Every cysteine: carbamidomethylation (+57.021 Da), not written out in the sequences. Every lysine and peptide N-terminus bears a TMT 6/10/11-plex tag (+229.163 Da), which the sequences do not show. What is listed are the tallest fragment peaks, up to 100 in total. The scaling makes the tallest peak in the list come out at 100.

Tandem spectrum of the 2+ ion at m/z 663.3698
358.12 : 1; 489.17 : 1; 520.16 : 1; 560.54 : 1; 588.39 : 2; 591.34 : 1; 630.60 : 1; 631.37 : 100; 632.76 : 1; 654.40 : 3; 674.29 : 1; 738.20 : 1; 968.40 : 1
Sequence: no peptide assigned
Precursor neutral mass: 1324.725 Da

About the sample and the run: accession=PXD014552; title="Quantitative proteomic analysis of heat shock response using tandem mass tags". Source species: Saccharomyces cerevisiae. Recorded for this sample: run type: fraction series; method: TMT 2-plex, multinotch SPS-MS3, Orbitrap Fusion; fraction: fraction 3. Fragments were measured at unit resolution, so match them within 0.5 m/z.